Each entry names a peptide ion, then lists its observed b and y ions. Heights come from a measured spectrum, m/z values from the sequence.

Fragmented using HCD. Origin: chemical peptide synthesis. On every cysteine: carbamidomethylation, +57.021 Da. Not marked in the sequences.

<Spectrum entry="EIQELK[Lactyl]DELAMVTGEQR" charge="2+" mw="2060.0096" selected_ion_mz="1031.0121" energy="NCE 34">
<moz>175.119 243.134 303.178 500.235 689.358 820.398 891.435 1248.589 1448.705</moz>
<rel>1.00 0.09 0.66 0.23 0.35 0.14 0.42 0.51 0.28</rel>
<ion>"y1" "b2" "y2" "b4" "y6" "y7" "y8" "y11" "y12"</ion>
</Spectrum>

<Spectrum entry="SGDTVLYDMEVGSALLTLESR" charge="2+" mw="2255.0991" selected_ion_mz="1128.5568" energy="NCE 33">
<moz>175.119 260.088 262.151 361.135 391.194 460.204 504.278 573.288 605.325 718.409 831.493 902.531 989.563 1046.584 1145.652 1274.695 1405.736 1520.762 1683.826 1796.910</moz>
<rel>0.23 0.13 0.25 0.24 0.06 0.24 0.07 0.09 0.24 0.10 0.15 0.12 0.15 1.00 0.46 0.38 0.55 0.65 0.60 0.34</rel>
<ion>"y1" "b3" "y2" "b4" "y3" "b5" "y4" "b6" "y5" "y6" "y7" "y8" "y9" "y10" "y11" "y12" "y13" "y14" "y15" "y16"</ion>
</Spectrum>

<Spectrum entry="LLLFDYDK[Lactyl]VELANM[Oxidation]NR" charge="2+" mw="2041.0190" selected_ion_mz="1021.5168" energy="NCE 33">
<moz>175.119 227.175 340.259 550.240 621.277 734.361 863.404 934.461 962.472 1162.589 1277.615 1440.679 1702.774</moz>
<rel>0.76 1.00 0.22 0.17 0.19 0.14 0.37 0.09 0.25 0.13 0.14 0.10 0.09</rel>
<ion>"y1" "b2" "b3" "y4" "y5" "y6" "y7" "b15^2" "y8" "y9" "y10" "y11" "y13"</ion>
</Spectrum>

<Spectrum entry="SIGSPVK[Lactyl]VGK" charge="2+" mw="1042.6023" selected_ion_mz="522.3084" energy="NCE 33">
<moz>147.113 201.123 204.134 258.145 303.203 345.177 350.224 393.740 503.319 541.298 602.387 699.440 786.472 843.493</moz>
<rel>0.09 0.32 0.06 0.10 0.09 0.04 0.14 0.01 0.19 0.16 0.04 0.46 0.10 1.00</rel>
<ion>"y1" "b2" "y2" "b3" "y3" "b4" "y6^2" "y7^2" "y4" "b6" "y5" "y6" "y7" "y8"</ion>
</Spectrum>

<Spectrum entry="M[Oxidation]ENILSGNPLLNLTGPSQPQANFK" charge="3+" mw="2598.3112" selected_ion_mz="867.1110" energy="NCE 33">
<moz>147.113 240.134 277.085 294.181 391.128 408.224 479.261 504.212 508.762 607.320 617.296 704.328 704.373 875.393 919.463 1016.516 1073.537 1085.530 1174.585 1287.669 1401.712</moz>
<rel>0.21 0.08 0.27 0.17 0.24 0.14 0.19 0.39 0.08 0.05 0.22 0.04 1.00 0.60 0.13 0.55 0.65 0.12 0.64 0.11 0.24</rel>
<ion>"y1" "y4^2" "b2" "y2" "b3" "y3" "y4" "b4" "y9^2" "y5" "b5" "b6" "y6" "b8" "y8" "y9" "y10" "b10" "y11" "y12" "y13"</ion>
</Spectrum>

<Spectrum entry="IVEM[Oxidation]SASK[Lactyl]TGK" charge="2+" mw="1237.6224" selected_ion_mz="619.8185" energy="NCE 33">
<moz>147.113 204.134 213.160 305.182 342.202 449.221 513.742 663.367 750.399 897.435 1026.477 1125.546</moz>
<rel>0.16 0.26 0.78 0.43 0.21 0.07 0.07 0.36 1.00 0.45 0.99 0.22</rel>
<ion>"y1" "y2" "b2" "y3" "b3" "y8^2" "y9^2" "y6" "y7" "y8" "y9" "y10"</ion>
</Spectrum>

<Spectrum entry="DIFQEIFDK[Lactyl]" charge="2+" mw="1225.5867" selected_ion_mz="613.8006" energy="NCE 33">
<moz>229.118 334.161 376.187 481.229 594.313 633.288 723.356 851.415 998.483</moz>
<rel>0.62 0.74 0.15 0.96 0.47 0.06 0.67 0.46 1.00</rel>
<ion>"b2" "y2" "b3" "y3" "y4" "b5" "y5" "y6" "y7"</ion>
</Spectrum>

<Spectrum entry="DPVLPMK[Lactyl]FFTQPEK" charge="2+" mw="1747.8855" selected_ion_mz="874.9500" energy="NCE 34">
<moz>147.113 213.087 276.155 312.155 373.208 425.239 501.267 602.314 662.834 719.376 749.383 896.451 1096.567 1227.608 1324.661 1437.745</moz>
<rel>0.10 0.36 0.02 1.00 0.28 0.19 0.03 0.14 0.12 0.03 0.11 0.15 0.11 0.11 0.67 0.11</rel>
<ion>"y1" "b2" "y2" "b3" "y3" "b4" "y4" "y5" "y10^2" "y11^2" "y6" "y7" "y8" "y9" "y10" "y11"</ion>
</Spectrum>

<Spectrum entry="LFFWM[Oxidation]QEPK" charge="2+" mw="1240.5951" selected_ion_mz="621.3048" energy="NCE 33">
<moz>147.113 244.166 261.160 373.208 408.228 417.694 491.229 501.267 648.302 834.381 981.450 1128.518</moz>
<rel>0.22 0.72 0.88 0.08 0.07 0.12 0.12 0.27 0.65 0.92 1.00 0.18</rel>
<ion>"y1" "y2" "b2" "y3" "b3" "y6^2" "y7^2" "y4" "y5" "y6" "y7" "y8"</ion>
</Spectrum>

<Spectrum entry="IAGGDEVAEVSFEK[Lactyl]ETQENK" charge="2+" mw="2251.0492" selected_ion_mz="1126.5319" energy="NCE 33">
<moz>147.113 185.128 261.156 390.198 518.257 619.305 748.347 948.463 1077.506 1224.574 1311.606 1410.675 1539.717 1610.754</moz>
<rel>0.23 0.25 0.28 0.23 0.17 0.60 0.31 0.25 0.29 0.23 1.00 0.40 0.52 0.62</rel>
<ion>"y1" "b2" "y2" "y3" "y4" "y5" "y6" "y7" "y8" "y9" "y10" "y11" "y12" "y13"</ion>
</Spectrum>

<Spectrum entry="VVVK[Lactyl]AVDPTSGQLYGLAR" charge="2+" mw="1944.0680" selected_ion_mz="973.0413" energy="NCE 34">
<moz>175.119 199.144 246.156 298.213 359.240 416.262 498.329 563.311 569.366 579.325 581.814 668.434 692.409 783.461 820.468 824.439 877.489 964.521 1065.569 1162.621 1277.648 1376.717 1447.754 1647.870 1746.938</moz>
<rel>0.05 0.14 0.03 0.04 0.01 0.05 0.06 0.01 0.10 0.04 0.01 0.02 0.03 0.01 0.02 0.01 0.04 0.05 0.03 1.00 0.31 0.20 0.23 0.05 0.01</rel>
<ion>"y1" "b2" "y2" "b3" "y3" "y4" "b4" "b11^2" "b5" "y5" "y11^2" "b6" "y6" "b7" "y7" "y15^2" "y8" "y9" "y10" "y11" "y12" "y13" "y14" "y15" "y16"</ion>
</Spectrum>

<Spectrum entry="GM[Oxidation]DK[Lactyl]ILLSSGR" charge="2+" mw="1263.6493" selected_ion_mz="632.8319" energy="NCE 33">
<moz>175.119 205.064 232.140 317.149 319.172 320.091 406.204 473.290 519.289 520.207 632.373 633.291 745.457 746.375 859.459 945.573 1060.600</moz>
<rel>0.06 0.18 0.05 0.01 0.12 0.11 0.47 0.01 0.49 0.15 1.00 0.06 0.60 0.04 0.01 0.18 0.47</rel>
<ion>"y1" "b2" "y2" "b5^2" "y3" "b3" "y4" "y8^2" "y5" "b4" "y6" "b5" "y7" "b6" "b7" "y8" "y9"</ion>
</Spectrum>

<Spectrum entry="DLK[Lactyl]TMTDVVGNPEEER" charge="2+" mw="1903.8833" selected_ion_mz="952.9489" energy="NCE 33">
<moz>175.119 229.118 304.162 429.234 433.204 530.282 659.299 773.342 830.364 929.432 976.466 1028.501 1143.528 1244.575 1246.598 1375.616 1476.663</moz>
<rel>0.25 0.09 0.15 0.60 0.15 0.18 0.64 0.22 1.00 0.62 0.04 0.39 0.40 0.70 0.10 0.39 0.64</rel>
<ion>"y1" "b2" "y2" "b3" "y3" "b4" "y5" "y6" "y7" "y8" "b8" "y9" "y10" "y11" "b11" "y12" "y13"</ion>
</Spectrum>